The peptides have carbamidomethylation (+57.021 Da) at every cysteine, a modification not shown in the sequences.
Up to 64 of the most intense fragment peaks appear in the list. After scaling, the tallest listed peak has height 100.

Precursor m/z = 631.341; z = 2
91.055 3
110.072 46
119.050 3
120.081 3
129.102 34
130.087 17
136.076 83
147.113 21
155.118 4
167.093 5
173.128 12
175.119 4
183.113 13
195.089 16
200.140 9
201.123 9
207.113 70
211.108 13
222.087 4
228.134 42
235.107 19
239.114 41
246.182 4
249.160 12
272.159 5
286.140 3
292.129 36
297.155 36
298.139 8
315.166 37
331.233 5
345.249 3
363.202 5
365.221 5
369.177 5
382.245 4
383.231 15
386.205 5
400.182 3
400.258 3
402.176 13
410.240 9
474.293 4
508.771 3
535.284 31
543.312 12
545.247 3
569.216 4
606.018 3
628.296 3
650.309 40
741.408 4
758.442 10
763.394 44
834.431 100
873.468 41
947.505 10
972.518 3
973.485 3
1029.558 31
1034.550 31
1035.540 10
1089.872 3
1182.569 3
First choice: LNSIAIDSSVSR 0.99
Mods: none | Molecular formula: C52H92N16O20 | Share of listed intensity explained: 38% | Bonds covered: 7 of 11
Ion assignments: y(1) = 175.119 | a(2) = 200.140 | b(2)-NH3 = 211.108 | b(2) = 228.134 | internal SIA = 272.159 | b(3)-H2O = 297.155 | b(3)-NH3 = 298.139 | b(3) = 315.166 | internal NSIA = 386.205 | b(4)-H2O = 410.240 | y(10)-H2O++ = 508.771 | y(5) = 535.284 | y(6) = 650.309 | y(7) = 763.394 | y(8) = 834.431 | y(10) = 1034.550

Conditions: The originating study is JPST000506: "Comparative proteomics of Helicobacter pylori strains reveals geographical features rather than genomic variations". Enzyme used for proteolysis: trypsin.